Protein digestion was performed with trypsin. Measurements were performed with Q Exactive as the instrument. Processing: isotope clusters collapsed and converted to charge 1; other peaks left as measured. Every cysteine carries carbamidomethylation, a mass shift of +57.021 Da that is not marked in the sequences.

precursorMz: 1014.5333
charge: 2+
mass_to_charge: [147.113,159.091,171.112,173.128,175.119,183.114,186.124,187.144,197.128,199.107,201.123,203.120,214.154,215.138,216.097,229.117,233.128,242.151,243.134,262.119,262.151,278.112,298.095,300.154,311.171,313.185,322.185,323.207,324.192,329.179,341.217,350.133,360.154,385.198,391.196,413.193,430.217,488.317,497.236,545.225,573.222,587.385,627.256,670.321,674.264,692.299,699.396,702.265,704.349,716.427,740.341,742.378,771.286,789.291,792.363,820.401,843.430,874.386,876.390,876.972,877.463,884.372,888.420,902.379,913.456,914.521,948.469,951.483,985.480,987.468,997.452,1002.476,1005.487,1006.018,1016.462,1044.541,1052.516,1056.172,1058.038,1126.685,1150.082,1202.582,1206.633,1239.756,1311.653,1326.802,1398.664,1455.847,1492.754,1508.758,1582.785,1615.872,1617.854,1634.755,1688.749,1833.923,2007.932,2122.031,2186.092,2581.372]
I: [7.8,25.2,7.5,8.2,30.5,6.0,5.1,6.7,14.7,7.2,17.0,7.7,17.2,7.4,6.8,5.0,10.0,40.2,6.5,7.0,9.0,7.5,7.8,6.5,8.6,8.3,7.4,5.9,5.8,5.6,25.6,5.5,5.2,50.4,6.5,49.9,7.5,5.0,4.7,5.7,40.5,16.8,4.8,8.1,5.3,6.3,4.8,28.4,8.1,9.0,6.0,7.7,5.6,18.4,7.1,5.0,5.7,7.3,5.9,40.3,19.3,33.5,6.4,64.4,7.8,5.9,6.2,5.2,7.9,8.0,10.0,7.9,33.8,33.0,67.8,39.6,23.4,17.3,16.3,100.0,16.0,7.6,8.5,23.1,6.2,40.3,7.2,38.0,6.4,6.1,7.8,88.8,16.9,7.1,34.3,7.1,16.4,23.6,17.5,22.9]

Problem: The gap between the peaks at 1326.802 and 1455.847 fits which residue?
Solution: The gap is 129.045, which matches glutamate (E), residue mass 129.043.

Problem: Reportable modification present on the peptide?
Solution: None to report.

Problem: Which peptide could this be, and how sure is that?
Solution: FGAHCESLLPSIEVLLSR
Confidence in the match: near certain, 99%
Other contenders: -

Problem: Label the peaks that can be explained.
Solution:
- int SL-CO, 173.128
- y1, 175.119
- int SL-H2O, 183.114
- int SL, 201.123
- int IE-CO, 215.138
- int EV, 229.117
- int IE, 243.134
- y2, 262.151
- int HC, 298.095
- a4, 385.198
- b4, 413.193
- y4, 488.317
- a5, 545.225
- b5, 573.222
- y5, 587.385
- y6-NH3, 699.396
- b6, 702.265
- y6, 716.427
- b7-H2O, 771.286
- b7, 789.291
- a8, 874.386
- y15 2+, 876.972
- b8-H2O, 884.372
- b8, 902.379
- b9-H2O, 997.452
- precursor-NH3 2+, 1006.018
- y10, 1126.685
- y11, 1239.756
- y12, 1326.802
- y13, 1455.847
- y14, 1615.872

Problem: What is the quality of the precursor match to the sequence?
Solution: m/z (calc) = 1014.5328; error = +0.5 ppm.

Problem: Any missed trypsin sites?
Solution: No, none.